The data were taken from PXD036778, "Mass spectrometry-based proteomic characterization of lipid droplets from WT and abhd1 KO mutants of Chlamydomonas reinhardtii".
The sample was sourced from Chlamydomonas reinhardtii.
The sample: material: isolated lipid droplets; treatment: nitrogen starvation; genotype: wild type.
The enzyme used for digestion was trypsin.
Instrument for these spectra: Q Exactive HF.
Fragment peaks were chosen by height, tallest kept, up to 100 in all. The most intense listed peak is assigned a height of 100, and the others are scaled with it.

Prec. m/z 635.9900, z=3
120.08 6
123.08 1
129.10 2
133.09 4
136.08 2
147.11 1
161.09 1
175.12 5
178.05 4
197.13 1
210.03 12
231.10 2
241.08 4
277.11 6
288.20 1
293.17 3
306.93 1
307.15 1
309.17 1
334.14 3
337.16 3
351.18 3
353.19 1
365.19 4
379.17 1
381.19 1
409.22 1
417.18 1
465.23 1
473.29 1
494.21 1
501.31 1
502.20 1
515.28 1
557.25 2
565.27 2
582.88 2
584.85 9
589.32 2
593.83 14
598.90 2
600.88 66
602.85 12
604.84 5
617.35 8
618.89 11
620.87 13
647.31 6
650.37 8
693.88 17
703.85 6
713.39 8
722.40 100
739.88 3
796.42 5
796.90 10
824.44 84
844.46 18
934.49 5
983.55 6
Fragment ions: 175.12 = y1 +R | 288.20 = y2 +I | 501.31 = y4 +NV | 844.46 = y8 | 593.83 = y10²⁺ +WR | 650.37 = y11²⁺ +L | 693.88 = y12²⁺ +S | 722.40 = y13²⁺ +G | 824.44 = y15²⁺ +GF | 983.55 = y9-NH3 | 713.39 = y13-H2O²⁺ | 241.08 = b2-H2O | 502.20 = b5-H2O | 231.10 = a2 | 334.14 = int EGF | 120.08 = imm(F)
Putative peptide: EEGFGSLWRGNTANVIR
P(correct): 0.99
Mods: none
Formula: C83H128N26O26
Mass error: -0.6 ppm
Backbone bonds with an ion: 9 of 16
Protein: ADP,ATP carrier protein (ABT, P27080)
Precursor neutral mass: 1904.948 Da